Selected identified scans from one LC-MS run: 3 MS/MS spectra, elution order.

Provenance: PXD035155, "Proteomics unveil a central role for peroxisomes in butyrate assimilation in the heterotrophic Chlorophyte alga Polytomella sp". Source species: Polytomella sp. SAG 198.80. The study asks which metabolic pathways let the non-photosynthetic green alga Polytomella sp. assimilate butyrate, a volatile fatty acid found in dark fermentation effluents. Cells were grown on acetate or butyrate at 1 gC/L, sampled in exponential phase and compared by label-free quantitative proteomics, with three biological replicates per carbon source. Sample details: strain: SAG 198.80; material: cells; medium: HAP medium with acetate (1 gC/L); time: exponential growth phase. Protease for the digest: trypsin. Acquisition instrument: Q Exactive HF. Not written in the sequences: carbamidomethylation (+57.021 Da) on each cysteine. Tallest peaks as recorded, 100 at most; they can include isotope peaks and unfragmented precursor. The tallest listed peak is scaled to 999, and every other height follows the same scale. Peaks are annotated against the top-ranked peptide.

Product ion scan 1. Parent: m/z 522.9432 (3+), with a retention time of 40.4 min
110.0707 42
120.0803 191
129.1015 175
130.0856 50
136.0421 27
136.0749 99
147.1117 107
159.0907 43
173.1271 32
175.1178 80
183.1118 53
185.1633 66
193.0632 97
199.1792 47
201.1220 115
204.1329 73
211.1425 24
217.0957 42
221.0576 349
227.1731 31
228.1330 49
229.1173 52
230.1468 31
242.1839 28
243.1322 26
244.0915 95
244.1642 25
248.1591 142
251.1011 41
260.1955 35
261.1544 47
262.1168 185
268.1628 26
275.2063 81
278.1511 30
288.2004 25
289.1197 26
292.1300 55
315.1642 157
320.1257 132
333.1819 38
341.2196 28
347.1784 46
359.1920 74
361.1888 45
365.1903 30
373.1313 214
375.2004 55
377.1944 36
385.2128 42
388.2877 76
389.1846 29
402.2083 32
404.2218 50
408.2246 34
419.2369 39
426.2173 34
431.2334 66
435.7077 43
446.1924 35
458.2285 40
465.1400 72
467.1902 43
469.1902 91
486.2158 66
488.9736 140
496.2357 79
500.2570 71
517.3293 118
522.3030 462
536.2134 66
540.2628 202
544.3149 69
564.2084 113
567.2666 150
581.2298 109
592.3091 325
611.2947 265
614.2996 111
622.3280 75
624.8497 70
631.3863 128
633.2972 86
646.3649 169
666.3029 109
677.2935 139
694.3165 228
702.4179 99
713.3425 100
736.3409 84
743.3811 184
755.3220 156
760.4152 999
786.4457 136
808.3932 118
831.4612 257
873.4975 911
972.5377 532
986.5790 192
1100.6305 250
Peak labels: 147.1117 [y(1)+], 275.2063 [y(2)+], 388.2877 [y(3)+], 517.3293 [y(4)+], 646.3649 [y(5)+], 760.4152 [y(6)+], 873.4975 [y(7)+], 986.5790 [y(8)+], 1100.6305 [y(9)+], 221.0576 [b(2)+], 320.1257 [b(3)+], 467.1902 [b(4)+], 581.2298 [b(5)+], 694.3165 [b(6)+], 129.1015 [y(1)-H2O+], 130.0856 [y(1)-NH3+], 743.3811 [y(6)-NH3+], 564.2084 [b(5)-NH3+], 677.2935 [b(6)-NH3+], 136.0421 [a(1)+], 193.0632 [a(2)+], 292.1300 [a(3)+], 199.1792 [II-CO internal], 227.1731 [II internal], 228.1330 [NI internal], 242.1839 [LK internal], 243.1322 [EL internal], 244.0915 [NE internal], 262.1168 [FN internal], 373.1313 [NEE internal], 375.2004 [FNI internal], 486.2158 [INEE internal], 120.0803 [Imm-F]
Possible peptides:
1. M[Dioxidation]GVFNIINEELKK, probability 0.90
Intensity explained: 48%
Bonds covered: 11 of 12

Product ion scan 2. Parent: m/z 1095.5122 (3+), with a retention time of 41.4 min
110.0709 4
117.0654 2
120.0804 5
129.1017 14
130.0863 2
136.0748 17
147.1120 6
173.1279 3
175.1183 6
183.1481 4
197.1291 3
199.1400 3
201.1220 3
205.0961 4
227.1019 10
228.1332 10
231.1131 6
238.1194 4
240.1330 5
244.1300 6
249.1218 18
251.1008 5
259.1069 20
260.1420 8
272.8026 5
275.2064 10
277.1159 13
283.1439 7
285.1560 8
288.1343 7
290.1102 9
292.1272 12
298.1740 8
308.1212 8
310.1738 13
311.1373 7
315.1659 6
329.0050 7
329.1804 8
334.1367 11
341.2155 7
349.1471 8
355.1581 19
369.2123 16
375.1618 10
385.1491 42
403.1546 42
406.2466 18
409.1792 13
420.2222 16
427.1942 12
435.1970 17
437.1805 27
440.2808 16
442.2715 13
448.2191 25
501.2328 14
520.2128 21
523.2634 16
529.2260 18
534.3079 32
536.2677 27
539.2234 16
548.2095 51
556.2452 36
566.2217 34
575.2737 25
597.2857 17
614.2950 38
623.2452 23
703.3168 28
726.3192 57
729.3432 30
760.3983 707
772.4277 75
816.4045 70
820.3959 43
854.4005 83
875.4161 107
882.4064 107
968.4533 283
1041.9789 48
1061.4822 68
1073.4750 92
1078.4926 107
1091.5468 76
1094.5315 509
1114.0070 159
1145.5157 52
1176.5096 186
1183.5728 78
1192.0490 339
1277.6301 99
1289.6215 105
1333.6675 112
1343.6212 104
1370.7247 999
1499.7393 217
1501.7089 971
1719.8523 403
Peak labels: 147.1120 [y(1)+], 275.2064 [y(2)+], 406.2466 [y(3)+], 534.3079 [y(4)+], 760.3983 [y(6)+], 875.4161 [y(7)+], 1289.6215 [y(11)+], 1501.7089 [y(13)+], 968.4533 [y(17)++], 1078.4926 [y(19)++], 1114.0070 [y(20)++], 1192.0490 [y(22)++], 277.1159 [b(2)+], 334.1367 [b(3)+], 129.1017 [y(1)-H2O+], 130.0863 [y(1)-NH3+], 536.2677 [y(9)-H2O++], 259.1069 [b(2)-H2O+], 403.1546 [b(4)-H2O+], 566.2217 [b(5)-H2O+], 249.1218 [a(2)+], 173.1279 [SI-CO internal], 201.1220 [SI internal], 205.0961 [FG internal], 227.1019 [PE internal], 228.1332 [GIG internal], 251.1008 [SY internal], 260.1420 [MK internal], 283.1439 [YF-CO internal], 290.1102 [GSY-H2O internal], 292.1272 [FGS internal], 308.1212 [GSY internal], 311.1373 [YF internal], 341.2155 [IGVA internal], 355.1581 [PEQ internal], 435.1970 [PEAH internal], 614.2950 [PEQMK internal], 110.0709 [Imm-H], 120.0804 [Imm-F], 136.0748 [Imm-Y]
Possible peptides:
1. EFGSYFGIGVAGYPEAHPDSIVDDPEQMKK via the M+1 peak, probability 0.90
Intensity explained: 44%
Bonds covered: 14 of 29

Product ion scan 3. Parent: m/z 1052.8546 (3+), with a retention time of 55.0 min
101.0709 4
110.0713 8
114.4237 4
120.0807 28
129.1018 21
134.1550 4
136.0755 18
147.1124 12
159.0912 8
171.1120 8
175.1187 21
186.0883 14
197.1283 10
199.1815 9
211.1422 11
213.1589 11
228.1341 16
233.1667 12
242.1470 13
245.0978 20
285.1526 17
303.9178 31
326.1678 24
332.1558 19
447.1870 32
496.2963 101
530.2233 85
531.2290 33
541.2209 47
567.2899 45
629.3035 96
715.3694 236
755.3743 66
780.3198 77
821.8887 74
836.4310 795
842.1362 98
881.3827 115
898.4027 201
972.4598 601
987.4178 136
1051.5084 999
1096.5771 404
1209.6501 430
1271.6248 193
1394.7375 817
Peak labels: 175.1187 [y(1)+], 496.2963 [y(4)+], 836.4310 [y(7)+], 1096.5771 [y(9)+], 1209.6501 [y(10)+], 1394.7375 [y(12)+], 898.4027 [b(7)+], 881.3827 [b(7)-NH3+], 171.1120 [LG internal], 211.1422 [LP internal], 228.1341 [NL internal], 242.1470 [QL internal], 285.1526 [VGQ internal], 530.2233 [PM[Oxidation]LGD internal], 101.0709 [Imm-Q], 110.0713 [Imm-H], 120.0807 [Imm-F], 136.0755 [Imm-Y], 531.2290 [PM[Oxidation]LGD internal isotope]
Possible peptides:
1. EEQHFNLPM[Oxidation]LGDYAVGQLFLPQDAHLR via the M+2 peak, probability 0.90
Intensity explained: 52%
Bonds covered: 7 of 26